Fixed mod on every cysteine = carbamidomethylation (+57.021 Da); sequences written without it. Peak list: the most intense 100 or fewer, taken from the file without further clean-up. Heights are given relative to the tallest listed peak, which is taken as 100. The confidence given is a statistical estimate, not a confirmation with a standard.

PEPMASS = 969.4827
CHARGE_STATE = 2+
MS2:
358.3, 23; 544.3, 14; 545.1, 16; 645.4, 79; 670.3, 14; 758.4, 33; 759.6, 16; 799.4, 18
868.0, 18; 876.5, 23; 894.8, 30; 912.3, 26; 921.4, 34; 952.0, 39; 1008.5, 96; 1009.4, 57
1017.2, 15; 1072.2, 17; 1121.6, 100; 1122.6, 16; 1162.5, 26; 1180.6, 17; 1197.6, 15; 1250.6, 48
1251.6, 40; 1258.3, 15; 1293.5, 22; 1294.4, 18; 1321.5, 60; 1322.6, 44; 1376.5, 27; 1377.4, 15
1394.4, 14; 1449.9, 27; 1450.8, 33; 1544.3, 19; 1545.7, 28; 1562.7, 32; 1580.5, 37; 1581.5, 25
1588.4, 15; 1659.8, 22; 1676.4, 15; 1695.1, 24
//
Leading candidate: SVGSSAQAEISYLTWNPK (99%)
Chemical formula: C86H132N22O29
Precursor error: -1.1 ppm
Explained intensity: 71%
Backbone bonds with an ion: 11 of 17
Order not fixed by the main ion series: S1-V2, G3-A6, N16-K18
Peak labels: 358.3 y3, 544.3 y4, 645.4 y5, 758.4 y6, 921.4 y7, 1008.5 y8, 1121.6 y9, 1250.6 y10, 1321.5 y11, 1449.9 y12, 876.5 y16++, 1017.2 b11, 1180.6 b12, 1293.5 b13, 670.3 b8-H2O, 799.4 b9-H2O, 912.3 b10-H2O, 1162.5 b12-H2O, 1376.5 b14-H2O, 1562.7 b15-H2O, 759.6 y6 M+1, 1009.4 y8 M+1, 1122.6 y9 M+1, 1251.6 y10 M+1, 1294.4 b13 M+1, 1322.6 y11 M+1, 1377.4 b14-H2O M+1

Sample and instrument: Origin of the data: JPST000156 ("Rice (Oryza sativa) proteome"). The material is from Oryza sativa. The digesting enzyme was trypsin. The spectra were recorded on LTQ Orbitrap. Fragment m/z values are accurate only to about 0.5.